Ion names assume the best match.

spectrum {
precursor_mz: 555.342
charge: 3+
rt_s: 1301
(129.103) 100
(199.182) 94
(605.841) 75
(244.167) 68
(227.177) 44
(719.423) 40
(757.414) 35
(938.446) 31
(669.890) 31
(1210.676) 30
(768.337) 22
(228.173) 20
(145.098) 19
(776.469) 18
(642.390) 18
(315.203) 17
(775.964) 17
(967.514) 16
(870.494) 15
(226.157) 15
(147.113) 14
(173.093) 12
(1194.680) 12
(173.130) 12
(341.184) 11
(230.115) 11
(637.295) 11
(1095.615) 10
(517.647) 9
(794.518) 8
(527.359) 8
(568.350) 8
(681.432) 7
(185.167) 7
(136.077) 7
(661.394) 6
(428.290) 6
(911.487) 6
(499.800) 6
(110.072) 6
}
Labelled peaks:
m/z 147.113: y1 +K
m/z 244.167: y2 +P
m/z 315.203: y3 +A
m/z 428.290: y4 +L
m/z 527.359: y5 +V
m/z 642.390: y6 +D
m/z 757.414: y7 +D
m/z 870.494: y8 +I
m/z 499.800: y9²⁺ +K
m/z 1210.676: y11 +PD
m/z 605.841: y11²⁺
m/z 669.890: y12²⁺ +K
m/z 719.423: y13²⁺ +V
m/z 775.964: y14²⁺ +I
m/z 517.647: y14³⁺
m/z 227.177: b2 +II
m/z 794.518: b7
m/z 129.103: y1-H2O
m/z 226.157: y2-H2O
m/z 1095.615: y10-H2O
m/z 199.182: a2
m/z 228.173: internal VK
m/z 341.184: internal KPD
m/z 776.469: y14²⁺ M+1
Sequence: IIVKPDKIDDVLAPK
ID confidence: firm, 99%
Elemental formula: C77H134N18O22
Cleavages seen: 13 of 14
Organism: Acididesulfobacillus acetoxydans
Measured neutral mass: 1663.004 Da
Another precursor seems to contribute: TAGLMEEGFR (2+, m/z 555.77): b2 173.093, b3 230.115, y5 637.295, y6 768.337, y8 938.446

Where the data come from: Species of origin: Acididesulfobacillus acetoxydans. The sample: strain: DSM 29876; material: cells; medium: anoxic basal medium with glycerol and yeast extract; time: mid-exponential phase; treatment: nitrate as electron acceptor (20 mM nitrate). Cleavage enzyme: trypsin. The spectra come from Orbitrap Exploris 480, and fragmentation was by HCD.